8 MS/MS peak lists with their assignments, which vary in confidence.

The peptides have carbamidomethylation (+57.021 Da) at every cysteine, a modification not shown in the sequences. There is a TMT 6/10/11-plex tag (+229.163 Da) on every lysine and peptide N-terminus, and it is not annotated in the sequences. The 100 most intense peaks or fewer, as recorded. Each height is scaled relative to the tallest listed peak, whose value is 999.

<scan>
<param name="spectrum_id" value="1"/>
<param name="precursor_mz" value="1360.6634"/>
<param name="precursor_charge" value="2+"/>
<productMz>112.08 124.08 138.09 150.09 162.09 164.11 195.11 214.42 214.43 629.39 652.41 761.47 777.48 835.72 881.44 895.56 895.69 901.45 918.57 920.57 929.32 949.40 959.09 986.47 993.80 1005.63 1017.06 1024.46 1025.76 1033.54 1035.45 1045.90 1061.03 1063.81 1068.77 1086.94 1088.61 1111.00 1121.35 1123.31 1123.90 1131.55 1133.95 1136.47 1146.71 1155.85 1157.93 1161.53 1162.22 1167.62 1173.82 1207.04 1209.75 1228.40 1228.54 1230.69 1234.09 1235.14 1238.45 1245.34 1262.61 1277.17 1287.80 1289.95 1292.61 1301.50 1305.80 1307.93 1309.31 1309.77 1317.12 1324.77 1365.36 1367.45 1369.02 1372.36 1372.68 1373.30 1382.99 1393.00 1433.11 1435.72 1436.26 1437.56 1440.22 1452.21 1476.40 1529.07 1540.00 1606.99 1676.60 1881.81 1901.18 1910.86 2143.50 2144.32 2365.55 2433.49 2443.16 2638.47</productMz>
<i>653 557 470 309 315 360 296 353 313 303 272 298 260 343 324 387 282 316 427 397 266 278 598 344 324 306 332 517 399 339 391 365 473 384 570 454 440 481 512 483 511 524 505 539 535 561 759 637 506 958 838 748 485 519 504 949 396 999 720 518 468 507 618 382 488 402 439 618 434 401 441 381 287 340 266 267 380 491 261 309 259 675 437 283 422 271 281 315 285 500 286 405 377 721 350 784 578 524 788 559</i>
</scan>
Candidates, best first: no reliable match
Observed mass: 2719.312 Da

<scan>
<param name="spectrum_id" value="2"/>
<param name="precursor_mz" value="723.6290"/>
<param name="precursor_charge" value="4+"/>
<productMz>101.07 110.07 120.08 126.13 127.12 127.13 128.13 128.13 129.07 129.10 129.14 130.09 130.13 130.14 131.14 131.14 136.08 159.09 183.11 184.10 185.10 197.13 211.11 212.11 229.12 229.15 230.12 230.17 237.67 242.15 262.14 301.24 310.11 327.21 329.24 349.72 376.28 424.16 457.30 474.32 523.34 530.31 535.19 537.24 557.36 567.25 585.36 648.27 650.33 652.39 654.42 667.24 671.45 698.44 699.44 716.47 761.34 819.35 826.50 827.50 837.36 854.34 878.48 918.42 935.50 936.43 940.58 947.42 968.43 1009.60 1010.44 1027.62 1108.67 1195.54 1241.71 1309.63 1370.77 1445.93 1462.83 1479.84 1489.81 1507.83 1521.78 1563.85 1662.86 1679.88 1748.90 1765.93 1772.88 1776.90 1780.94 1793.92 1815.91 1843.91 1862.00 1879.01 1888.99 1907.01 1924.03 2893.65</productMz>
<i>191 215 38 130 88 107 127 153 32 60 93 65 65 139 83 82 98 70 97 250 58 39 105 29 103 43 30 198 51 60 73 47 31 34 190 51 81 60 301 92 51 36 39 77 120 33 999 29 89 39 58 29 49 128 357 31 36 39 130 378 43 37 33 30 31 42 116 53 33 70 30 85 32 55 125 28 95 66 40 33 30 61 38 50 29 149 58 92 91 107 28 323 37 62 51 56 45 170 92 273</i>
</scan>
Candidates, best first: no confident match
Observed mass: 2890.487 Da

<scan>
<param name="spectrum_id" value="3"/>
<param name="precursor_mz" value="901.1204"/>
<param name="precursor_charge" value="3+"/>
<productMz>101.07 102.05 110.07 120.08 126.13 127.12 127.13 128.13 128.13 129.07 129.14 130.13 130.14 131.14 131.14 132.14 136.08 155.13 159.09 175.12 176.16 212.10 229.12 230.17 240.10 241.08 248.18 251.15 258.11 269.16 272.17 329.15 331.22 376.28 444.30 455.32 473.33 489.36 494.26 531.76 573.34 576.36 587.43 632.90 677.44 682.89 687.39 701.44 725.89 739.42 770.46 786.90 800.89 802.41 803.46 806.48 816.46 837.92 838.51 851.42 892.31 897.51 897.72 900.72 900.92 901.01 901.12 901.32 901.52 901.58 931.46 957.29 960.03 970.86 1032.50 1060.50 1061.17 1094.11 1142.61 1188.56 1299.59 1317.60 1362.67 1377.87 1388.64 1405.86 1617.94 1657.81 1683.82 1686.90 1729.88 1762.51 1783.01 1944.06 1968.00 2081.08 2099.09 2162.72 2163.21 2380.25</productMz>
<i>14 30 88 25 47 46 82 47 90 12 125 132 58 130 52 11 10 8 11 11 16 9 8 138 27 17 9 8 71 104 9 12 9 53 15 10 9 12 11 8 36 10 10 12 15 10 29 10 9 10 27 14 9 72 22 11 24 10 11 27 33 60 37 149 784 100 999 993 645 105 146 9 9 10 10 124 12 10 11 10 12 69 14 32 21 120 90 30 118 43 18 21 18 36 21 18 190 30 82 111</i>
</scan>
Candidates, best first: no confident match
Observed mass: 2700.339 Da

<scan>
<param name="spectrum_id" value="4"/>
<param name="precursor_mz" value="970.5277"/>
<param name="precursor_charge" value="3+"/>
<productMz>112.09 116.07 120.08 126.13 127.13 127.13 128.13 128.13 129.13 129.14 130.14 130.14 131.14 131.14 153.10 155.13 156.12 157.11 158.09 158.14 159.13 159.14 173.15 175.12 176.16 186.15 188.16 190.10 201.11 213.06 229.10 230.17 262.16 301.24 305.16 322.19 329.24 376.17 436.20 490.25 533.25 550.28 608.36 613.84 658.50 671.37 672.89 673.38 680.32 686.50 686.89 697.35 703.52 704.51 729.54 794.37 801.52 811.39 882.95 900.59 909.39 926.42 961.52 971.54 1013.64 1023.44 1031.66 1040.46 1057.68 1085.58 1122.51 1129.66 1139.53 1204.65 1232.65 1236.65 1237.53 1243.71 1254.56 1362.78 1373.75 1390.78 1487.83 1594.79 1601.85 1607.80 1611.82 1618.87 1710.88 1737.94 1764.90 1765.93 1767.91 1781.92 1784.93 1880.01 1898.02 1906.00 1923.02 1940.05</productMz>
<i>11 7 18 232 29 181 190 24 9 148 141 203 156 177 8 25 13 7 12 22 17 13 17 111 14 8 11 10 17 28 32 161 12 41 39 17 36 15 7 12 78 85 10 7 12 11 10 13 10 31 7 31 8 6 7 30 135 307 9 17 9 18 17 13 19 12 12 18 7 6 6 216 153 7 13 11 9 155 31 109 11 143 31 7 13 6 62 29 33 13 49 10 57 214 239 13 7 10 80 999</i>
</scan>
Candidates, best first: unknown
Observed mass: 2908.561 Da

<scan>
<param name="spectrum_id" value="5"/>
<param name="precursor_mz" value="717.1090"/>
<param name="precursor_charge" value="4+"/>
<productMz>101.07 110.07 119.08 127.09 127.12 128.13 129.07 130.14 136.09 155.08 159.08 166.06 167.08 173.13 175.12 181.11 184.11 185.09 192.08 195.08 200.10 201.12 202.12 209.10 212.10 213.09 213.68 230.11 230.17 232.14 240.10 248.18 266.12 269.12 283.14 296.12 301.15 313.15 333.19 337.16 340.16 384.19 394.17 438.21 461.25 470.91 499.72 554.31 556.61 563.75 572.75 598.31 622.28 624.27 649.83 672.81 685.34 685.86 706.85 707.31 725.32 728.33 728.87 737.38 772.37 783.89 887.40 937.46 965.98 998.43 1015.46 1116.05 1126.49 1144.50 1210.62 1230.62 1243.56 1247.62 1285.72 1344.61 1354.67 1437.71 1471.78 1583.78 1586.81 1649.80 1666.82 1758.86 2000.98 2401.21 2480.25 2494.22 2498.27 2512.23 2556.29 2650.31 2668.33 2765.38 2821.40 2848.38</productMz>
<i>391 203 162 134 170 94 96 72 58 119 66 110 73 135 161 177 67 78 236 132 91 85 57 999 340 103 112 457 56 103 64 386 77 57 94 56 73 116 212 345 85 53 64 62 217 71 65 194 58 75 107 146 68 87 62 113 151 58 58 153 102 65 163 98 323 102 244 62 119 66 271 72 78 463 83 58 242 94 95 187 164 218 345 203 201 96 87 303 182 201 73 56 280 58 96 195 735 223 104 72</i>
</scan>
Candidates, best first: unassigned
Observed mass: 2864.407 Da

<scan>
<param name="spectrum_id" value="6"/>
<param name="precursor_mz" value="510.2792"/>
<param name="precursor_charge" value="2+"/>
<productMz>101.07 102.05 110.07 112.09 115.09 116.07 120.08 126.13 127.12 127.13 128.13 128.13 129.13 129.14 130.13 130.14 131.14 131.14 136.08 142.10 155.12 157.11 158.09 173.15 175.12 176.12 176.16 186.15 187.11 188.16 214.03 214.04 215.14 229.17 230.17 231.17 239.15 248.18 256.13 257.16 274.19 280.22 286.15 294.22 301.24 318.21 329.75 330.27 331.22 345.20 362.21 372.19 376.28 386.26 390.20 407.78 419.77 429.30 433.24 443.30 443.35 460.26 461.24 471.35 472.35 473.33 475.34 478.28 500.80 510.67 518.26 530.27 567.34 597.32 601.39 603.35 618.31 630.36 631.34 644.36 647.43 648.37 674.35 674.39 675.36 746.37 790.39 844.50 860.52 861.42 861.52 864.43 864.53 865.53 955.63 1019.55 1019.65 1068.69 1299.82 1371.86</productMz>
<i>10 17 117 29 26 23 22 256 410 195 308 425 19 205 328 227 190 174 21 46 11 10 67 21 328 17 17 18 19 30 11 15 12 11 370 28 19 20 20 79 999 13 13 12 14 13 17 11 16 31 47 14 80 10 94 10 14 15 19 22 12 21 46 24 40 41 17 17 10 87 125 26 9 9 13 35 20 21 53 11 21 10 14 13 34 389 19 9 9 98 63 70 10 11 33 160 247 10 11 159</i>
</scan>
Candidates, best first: {"CAGIDVR": 0.75}
Observed mass: 1018.544 Da
Assigned peaks:
274.19,y2+
128.13,tag reporter
127.12,tag reporter
746.37,b5+
230.17,whole tag
175.12,y1+
130.13,tag reporter
128.13,tag reporter
126.13,tag reporter
130.14,tag reporter
129.14,tag reporter
127.13,tag reporter
131.14,tag reporter
131.14,tag reporter
1019.55,prec+
518.26,b3+
390.20,b1+
257.16,y2-NH3+
158.09,y1-NH3+
631.34,b4+
362.21,a1+
461.24,b2+
603.35,a4+
112.09,imm R-NH3
231.17,whole tag 13C
630.36,y6+
129.13,tag reporter
433.24,a2+
176.12,y1+ 13C
372.19,y3-NH3+
157.11,y1-H2O+

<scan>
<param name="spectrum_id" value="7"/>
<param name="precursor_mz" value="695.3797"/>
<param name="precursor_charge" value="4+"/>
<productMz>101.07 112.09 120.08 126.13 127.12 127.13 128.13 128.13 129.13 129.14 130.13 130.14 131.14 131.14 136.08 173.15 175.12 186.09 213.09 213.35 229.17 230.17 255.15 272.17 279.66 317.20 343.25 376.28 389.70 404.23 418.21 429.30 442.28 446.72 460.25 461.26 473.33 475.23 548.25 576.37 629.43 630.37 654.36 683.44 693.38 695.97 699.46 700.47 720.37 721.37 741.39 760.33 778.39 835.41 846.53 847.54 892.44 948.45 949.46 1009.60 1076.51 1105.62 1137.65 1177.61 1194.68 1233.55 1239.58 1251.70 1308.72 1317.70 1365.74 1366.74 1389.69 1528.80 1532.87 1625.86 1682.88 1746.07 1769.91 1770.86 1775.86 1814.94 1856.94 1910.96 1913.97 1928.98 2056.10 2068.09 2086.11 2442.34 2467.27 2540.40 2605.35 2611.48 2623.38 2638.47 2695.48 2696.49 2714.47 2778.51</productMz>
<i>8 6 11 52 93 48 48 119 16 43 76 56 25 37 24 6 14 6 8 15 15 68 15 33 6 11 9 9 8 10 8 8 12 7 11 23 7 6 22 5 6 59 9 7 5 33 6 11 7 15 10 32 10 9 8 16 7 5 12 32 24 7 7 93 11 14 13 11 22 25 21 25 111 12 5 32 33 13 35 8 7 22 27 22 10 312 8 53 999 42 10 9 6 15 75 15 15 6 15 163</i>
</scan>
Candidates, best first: unassigned
Observed mass: 2777.490 Da

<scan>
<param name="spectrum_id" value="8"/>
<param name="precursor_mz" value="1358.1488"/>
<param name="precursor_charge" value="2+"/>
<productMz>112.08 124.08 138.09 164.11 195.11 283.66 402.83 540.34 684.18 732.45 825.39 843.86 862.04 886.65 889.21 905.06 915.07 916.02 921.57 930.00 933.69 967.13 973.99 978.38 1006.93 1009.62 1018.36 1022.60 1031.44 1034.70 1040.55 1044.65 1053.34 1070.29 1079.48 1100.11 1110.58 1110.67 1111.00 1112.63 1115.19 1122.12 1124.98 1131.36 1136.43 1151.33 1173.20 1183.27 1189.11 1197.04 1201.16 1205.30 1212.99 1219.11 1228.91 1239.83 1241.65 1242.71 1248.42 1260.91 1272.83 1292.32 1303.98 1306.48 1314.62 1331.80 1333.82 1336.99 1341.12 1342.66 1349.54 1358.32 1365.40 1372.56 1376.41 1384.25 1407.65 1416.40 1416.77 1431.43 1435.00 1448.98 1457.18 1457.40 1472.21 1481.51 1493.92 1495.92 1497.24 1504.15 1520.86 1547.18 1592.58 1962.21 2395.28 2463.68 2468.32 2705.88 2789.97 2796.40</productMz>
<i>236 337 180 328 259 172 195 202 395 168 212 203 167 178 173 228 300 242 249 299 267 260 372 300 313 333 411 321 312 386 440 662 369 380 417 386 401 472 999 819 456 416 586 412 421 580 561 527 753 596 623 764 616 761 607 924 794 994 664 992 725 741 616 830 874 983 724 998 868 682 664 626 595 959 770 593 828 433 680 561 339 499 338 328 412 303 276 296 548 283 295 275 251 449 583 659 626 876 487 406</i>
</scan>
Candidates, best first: unassigned
Observed mass: 2714.283 Da

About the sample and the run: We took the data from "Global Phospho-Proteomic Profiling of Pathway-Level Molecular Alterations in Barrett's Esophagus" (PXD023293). The analysed material came from Homo sapiens. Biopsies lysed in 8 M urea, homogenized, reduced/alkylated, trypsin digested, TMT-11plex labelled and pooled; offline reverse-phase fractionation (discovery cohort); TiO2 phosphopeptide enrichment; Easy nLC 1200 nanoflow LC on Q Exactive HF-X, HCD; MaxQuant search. Digest: trypsin. Measurements were performed with Q Exactive HF-X as the instrument. Where isotope peaks gave a fragment's charge, it was converted to its singly charged m/z.